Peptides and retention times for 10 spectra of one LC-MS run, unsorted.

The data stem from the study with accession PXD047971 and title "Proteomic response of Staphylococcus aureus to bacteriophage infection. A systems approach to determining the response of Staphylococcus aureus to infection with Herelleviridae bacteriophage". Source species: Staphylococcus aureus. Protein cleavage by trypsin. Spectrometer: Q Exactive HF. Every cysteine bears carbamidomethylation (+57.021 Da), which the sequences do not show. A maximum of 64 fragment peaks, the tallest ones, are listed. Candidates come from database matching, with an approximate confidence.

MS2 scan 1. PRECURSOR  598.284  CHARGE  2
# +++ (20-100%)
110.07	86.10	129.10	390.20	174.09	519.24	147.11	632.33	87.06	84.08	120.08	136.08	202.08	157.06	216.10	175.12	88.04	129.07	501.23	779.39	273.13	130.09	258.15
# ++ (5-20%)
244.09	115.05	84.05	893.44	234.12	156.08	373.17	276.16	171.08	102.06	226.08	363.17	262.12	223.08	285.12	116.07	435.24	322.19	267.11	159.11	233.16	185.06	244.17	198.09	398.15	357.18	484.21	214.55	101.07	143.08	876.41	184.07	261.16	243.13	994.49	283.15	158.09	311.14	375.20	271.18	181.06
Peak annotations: 147.11 [y1], 276.16 [y2], 390.20 [y3], 519.24 [y4], 632.33 [y5], 779.39 [y6], 893.44 [y7], 994.49 [y8], 202.08 [b2], 129.10 [y1-H2O], 130.09 [y1-NH3], 258.15 [y2-H2O], 373.17 [y3-NH3], 501.23 [y4-H2O], 876.41 [y7-NH3], 184.07 [b2-H2O], 185.06 [b2-NH3], 285.12 [b3-H2O], 87.06 [a1], 174.09 [a2], 198.09 [int(TN-H2O)], 216.10 [int(TN)], 226.08 [int(EN-H2O)], 233.16 [int(FL-CO)], 234.12 [int(NF-CO)], 243.13 [int(LE)], 244.09 [int(EN)], 261.16 [int(FL)], 262.12 [int(NF)], 357.18 [int(LEN)], 363.17 [int(TNF)], 375.20 [int(NFL)], 84.05 [Imm-E-H2O], 84.08 [Imm-K-NH3], 86.10 [Imm-L/I], 102.06 [Imm-E], 120.08 [Imm-F]
Best hit: NSTNFLENEK, confident, 99%
RT: 51.9 min

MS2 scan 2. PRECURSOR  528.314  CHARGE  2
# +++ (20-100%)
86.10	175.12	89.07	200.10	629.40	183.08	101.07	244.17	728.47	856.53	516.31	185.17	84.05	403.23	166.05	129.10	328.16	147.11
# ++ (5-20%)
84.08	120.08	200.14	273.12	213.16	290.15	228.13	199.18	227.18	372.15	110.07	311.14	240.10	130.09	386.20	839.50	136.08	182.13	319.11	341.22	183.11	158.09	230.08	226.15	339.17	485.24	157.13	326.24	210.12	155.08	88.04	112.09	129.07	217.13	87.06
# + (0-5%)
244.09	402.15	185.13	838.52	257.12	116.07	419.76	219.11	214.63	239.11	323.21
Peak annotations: 175.12 [y1], 290.15 [y2], 403.23 [y3], 516.31 [y4], 629.40 [y5], 728.47 [y6], 856.53 [y7], 200.10 [b2], 328.16 [b3], 158.09 [y1-NH3], 273.12 [y2-NH3], 386.20 [y3-NH3], 838.52 [y7-H2O], 839.50 [y7-NH3], 419.76 [y7-H2O 2+], 183.08 [b2-NH3], 311.14 [b3-NH3], 185.17 [int(VL-CO)], 199.18 [int(LL-CO)], 200.14 [int(QV-CO)], 213.16 [int(VL)], 227.18 [int(LL)], 228.13 [int(QV)], 257.12 [int(QQ)], 326.24 [int(VLL)], 341.22 [int(QVL)], 84.05 [Imm-Q-NH3], 86.10 [Imm-L/I], 88.04 [Imm-D], 101.07 [Imm-Q], 112.09 [Imm-R-NH3]
Best hit: AQQVLLIDR, confident, 99%
RT: 64.7 min

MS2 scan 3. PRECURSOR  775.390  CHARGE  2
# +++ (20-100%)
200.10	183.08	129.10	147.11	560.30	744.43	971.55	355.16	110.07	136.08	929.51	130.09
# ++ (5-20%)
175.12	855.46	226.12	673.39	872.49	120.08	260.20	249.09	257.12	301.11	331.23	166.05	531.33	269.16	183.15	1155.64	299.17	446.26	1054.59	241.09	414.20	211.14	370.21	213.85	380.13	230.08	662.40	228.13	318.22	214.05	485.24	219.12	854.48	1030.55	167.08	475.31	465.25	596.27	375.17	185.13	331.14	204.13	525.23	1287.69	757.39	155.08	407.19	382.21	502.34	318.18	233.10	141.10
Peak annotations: 147.11 [y1], 260.20 [y2], 331.23 [y3], 446.26 [y4], 560.30 [y5], 673.39 [y6], 744.43 [y7], 872.49 [y8], 971.55 [y9], 200.10 [b2], 331.14 [b3], 129.10 [y1-H2O], 130.09 [y1-NH3], 854.48 [y8-H2O], 855.46 [y8-NH3], 1054.59 [y10-CH4SO], 1155.64 [y11-CH4SO], 183.08 [b2-NH3], 185.13 [int(AI)], 228.13 [int(VQ)], 230.08 [int(ND)], 233.10 [int(MT)], 249.09 [int(TM[+15.9949])], 299.17 [int(VQA)], 301.11 [int(NDA)], 375.17 [int(M[+15.9949]VQ)], 380.13 [int(MTM[+15.9949])]
Best hit: AQMTM[+15.9949]VQAINDALK, confident, 98%
RT: 70.9 min

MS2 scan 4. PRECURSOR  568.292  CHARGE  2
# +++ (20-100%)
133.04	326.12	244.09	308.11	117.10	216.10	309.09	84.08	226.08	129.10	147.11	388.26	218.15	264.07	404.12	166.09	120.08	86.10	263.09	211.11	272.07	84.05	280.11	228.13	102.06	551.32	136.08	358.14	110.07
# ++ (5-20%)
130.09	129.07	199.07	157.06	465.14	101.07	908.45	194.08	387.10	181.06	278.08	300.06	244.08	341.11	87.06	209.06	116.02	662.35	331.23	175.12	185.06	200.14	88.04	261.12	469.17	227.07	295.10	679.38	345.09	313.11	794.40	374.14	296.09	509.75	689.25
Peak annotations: 147.11 [y1], 218.15 [y2], 331.23 [y3], 388.26 [y4], 551.32 [y5], 679.38 [y6], 794.40 [y7], 908.45 [y8], 228.13 [b2], 129.10 [y1-H2O], 130.09 [y1-NH3], 662.35 [y6-NH3], 509.75 [y9-H2O 2+], 211.11 [b2-NH3], 200.14 [a2], 358.14 [int(QND)], 84.05 [Imm-Q-NH3], 84.08 [Imm-K-NH3], 86.10 [Imm-L/I], 87.06 [Imm-N], 88.04 [Imm-D], 101.07 [Imm-Q], 136.08 [Imm-Y]
Best hit: VQNDQYGLAK, confident, 99%
RT: 43.3 min

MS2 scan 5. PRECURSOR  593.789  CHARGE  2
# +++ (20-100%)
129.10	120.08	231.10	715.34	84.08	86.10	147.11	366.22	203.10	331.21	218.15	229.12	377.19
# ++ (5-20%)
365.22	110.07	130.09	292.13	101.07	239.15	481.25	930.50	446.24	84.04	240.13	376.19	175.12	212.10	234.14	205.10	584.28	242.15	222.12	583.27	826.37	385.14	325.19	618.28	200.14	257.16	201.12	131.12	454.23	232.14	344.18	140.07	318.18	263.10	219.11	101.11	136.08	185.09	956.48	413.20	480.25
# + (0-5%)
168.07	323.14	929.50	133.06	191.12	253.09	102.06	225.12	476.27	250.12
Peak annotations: 175.12 [y1], 232.14 [y2], 331.21 [y3], 446.24 [y4], 618.28 [y6], 715.34 [y7], 956.48 [y9], 231.10 [b2], 344.18 [b3], 826.37 [y8-NH3], 413.20 [y8-H2O 2+], 454.23 [b4-H2O], 203.10 [a2], 385.14 [int(PGDD)], 84.04 [Imm-E-H2O], 86.10 [Imm-L/I], 101.07 [Imm-Q], 102.06 [Imm-E]
Best hit: TEIQPGDDVGR, confident, 99%
RT: 44.8 min

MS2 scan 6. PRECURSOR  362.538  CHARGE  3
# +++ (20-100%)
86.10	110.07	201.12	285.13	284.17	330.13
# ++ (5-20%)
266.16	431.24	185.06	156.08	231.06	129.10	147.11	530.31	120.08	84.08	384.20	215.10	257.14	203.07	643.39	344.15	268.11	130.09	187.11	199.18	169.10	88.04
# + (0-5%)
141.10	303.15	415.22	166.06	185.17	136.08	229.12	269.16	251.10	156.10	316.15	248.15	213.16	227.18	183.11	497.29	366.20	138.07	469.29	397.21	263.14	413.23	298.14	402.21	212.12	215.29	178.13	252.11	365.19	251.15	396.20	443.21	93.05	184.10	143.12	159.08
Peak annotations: 147.11 [y1], 284.17 [y2], 431.24 [y3], 530.31 [y4], 643.39 [y5], 215.10 [b2], 330.13 [b3], 443.21 [b4], 129.10 [y1-H2O], 130.09 [y1-NH3], 266.16 [y2-H2O], 413.23 [y3-H2O], 187.11 [a2], 415.22 [a4], 185.17 [int(IV-CO)], 199.18 [int(II-CO)], 201.12 [int(DI-CO)], 203.07 [int(DD-CO)], 213.16 [int(IV)], 227.18 [int(II)], 229.12 [int(DI)], 231.06 [int(DD)], 257.14 [int(FH-CO)], 285.13 [int(FH)], 344.15 [int(DDI)], 384.20 [int(VFH)], 497.29 [int(IVFH)], 84.08 [Imm-K-NH3], 86.10 [Imm-L/I], 88.04 [Imm-D], 110.07 [Imm-H], 120.08 [Imm-F]
Best hit: VDDIIVFHK, confident, 99%
RT: 65.6 min

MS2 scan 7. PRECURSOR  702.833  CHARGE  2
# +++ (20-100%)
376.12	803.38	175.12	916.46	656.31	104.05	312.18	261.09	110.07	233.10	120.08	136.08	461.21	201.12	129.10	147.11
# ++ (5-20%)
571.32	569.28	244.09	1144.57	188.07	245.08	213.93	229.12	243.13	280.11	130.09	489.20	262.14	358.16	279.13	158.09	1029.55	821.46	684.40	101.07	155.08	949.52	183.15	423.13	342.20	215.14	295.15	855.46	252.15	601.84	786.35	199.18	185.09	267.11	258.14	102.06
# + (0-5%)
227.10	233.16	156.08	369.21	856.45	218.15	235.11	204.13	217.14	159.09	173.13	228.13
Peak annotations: 175.12 [y1], 312.18 [y2], 569.28 [y5], 656.31 [y6], 803.38 [y7], 916.46 [y8], 1029.55 [y9], 1144.57 [y10], 261.09 [b2], 376.12 [b3], 489.20 [b4], 158.09 [y1-NH3], 295.15 [y2-NH3], 786.35 [y7-NH3], 233.10 [a2], 461.21 [a4], 201.12 [int(DI-CO)], 229.12 [int(DI)], 235.11 [int(FS)], 245.08 [int(ED)], 267.11 [int(EH)], 342.20 [int(DII)], 358.16 [int(EDI)], 102.06 [Imm-E], 104.05 [Imm-M], 110.07 [Imm-H], 120.08 [Imm-F]
Best hit: MEDIIFSGAEHR, confident, 99%
RT: 66.7 min

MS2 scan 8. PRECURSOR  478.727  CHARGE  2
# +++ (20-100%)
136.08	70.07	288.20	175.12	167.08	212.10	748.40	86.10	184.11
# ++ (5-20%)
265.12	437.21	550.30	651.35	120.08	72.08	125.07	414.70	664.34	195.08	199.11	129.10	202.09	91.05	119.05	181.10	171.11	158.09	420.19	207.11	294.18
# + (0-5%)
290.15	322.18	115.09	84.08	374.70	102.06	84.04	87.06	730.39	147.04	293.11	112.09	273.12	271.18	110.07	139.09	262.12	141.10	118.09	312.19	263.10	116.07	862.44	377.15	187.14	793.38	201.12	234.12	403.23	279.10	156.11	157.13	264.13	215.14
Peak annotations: 175.12 [y1], 288.20 [y2], 403.23 [y3], 550.30 [y4], 664.34 [y5], 793.38 [y6], 293.11 [b2], 158.09 [y1-NH3], 271.18 [y2-NH3], 265.12 [a2], 377.15 [int(NFD)], 84.04 [Imm-E-H2O], 86.10 [Imm-L/I], 87.06 [Imm-N], 102.06 [Imm-E], 112.09 [Imm-R-NH3], 120.08 [Imm-F], 136.08 [Imm-Y]
Best hit: YENFDIR, confident, 99%
RT: 58.5 min

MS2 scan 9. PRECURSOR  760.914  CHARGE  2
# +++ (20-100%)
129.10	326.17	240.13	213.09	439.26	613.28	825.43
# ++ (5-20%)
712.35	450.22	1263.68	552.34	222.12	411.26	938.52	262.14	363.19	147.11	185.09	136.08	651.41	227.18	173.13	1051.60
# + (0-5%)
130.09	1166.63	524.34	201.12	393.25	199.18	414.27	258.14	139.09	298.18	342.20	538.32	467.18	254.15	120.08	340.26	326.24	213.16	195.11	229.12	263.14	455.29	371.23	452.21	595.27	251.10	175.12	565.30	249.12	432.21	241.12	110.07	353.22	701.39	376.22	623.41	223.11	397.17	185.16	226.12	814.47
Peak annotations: 147.11 [y1], 262.14 [y2], 363.19 [y3], 450.22 [y4], 613.28 [y5], 712.35 [y6], 825.43 [y7], 938.52 [y8], 1051.60 [y9], 1166.63 [y10], 1263.68 [y11], 258.14 [b2], 129.10 [y1-H2O], 130.09 [y1-NH3], 432.21 [y4-H2O], 595.27 [y5-H2O], 240.13 [b2-H2O], 241.12 [b2-NH3], 452.21 [b4-H2O], 565.30 [b5-H2O], 326.17 [int(PDL)], 326.24 [int(IIV)], 340.26 [int(LII)], 342.20 [int(DLI)], 376.22 [int(IVY)], 439.26 [int(PDLI)], 455.29 [int(DLII)], 467.18 [int(YSTD)], 552.34 [int(PDLII)], 651.41 [int(PDLIIV)], 136.08 [Imm-Y]
Best hit: EKPDLIIVYSTDK, confident, 99%
RT: 69.7 min

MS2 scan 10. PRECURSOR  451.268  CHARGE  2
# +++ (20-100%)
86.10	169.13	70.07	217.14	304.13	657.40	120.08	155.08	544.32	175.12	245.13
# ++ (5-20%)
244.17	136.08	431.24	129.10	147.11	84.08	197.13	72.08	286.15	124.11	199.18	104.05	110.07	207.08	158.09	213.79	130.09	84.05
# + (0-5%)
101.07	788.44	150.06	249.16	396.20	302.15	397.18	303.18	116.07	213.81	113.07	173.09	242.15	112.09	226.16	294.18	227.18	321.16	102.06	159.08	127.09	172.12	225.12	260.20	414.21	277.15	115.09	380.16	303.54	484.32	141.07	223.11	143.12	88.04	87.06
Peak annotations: 175.12 [y1], 303.18 [y2], 431.24 [y3], 544.32 [y4], 657.40 [y5], 788.44 [y6], 245.13 [b2], 158.09 [y1-NH3], 286.15 [y2-NH3], 414.21 [y3-NH3], 217.14 [a2], 84.05 [Imm-Q-NH3], 86.10 [Imm-L/I], 101.07 [Imm-Q], 104.05 [Imm-M], 112.09 [Imm-R-NH3]
Best hit: LMLLQQR, confident, 99%
RT: 64.8 min